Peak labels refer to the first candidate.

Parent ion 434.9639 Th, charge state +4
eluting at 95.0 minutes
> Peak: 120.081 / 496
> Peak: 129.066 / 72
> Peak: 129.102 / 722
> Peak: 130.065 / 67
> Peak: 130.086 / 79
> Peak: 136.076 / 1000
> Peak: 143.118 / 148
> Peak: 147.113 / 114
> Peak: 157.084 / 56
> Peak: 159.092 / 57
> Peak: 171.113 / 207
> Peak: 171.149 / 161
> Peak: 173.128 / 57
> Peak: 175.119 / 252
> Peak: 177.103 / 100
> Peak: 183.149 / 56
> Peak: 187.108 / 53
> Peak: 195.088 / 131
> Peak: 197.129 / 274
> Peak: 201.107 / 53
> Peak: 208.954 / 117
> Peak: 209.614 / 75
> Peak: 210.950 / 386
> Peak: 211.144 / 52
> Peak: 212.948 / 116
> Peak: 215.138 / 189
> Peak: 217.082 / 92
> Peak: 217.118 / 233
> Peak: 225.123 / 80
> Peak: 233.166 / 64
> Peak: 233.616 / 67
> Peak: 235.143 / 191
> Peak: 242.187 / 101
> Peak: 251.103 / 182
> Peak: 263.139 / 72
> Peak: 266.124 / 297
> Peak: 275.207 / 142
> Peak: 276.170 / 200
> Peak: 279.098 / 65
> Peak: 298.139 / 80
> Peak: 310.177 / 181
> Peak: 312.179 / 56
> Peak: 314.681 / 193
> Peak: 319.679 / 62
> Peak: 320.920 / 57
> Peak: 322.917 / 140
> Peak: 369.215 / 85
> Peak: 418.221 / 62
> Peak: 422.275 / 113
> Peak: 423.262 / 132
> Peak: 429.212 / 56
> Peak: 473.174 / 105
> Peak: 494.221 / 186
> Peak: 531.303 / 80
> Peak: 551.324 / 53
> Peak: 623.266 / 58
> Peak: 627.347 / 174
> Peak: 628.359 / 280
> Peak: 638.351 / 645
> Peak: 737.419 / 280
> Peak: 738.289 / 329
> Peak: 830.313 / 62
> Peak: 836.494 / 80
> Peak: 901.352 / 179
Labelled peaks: 147.113 y(1) +K, 275.207 y(2) +K, 422.275 y(3) +F, 551.324 y(4) +E, 638.351 y(5) +S, 319.679 y(5)(2+), 737.419 y(6) +V, 369.215 y(6)(2+), 836.494 y(7) +V, 129.066 b(2) +AG, 266.124 b(3) +H, 494.221 b(5) +PM, 623.266 b(6) +E, 738.289 b(7) +D, 901.352 b(8) +Y, 129.102 y(1)-H2O, 130.086 y(1)-NH3, 187.108 internal VS, 195.088 internal GH, 217.082 internal SE, 235.143 internal YV-CO, 251.103 internal DY-CO, 263.139 internal YV, 276.170 internal FK, 279.098 internal DY, 473.174 internal PMED, 120.081 imm. F, 136.076 imm. Y
Top candidate: AGHPMEDYVVSEFKK (confidence 99%)
Modifications: none; Theoretical neutral mass: 1735.8240 Da; Precursor mass error: +1.5 ppm; Intensity explained: 57%; Bond coverage: 12 of 14; Observed mass: 1735.826 Da

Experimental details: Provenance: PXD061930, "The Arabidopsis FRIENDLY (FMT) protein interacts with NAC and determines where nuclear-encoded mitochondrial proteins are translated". The biological source of the sample is Arabidopsis thaliana. The sample: material: seedlings; time: 8 days growth, 6 h biotin labelling; medium: liquid medium; extract: streptavidin-purified biotinylated proteins, on-bead trypsin digest. Peptides were produced with trypsin as the protease. Tandem mass spectra were obtained on Q Exactive Plus.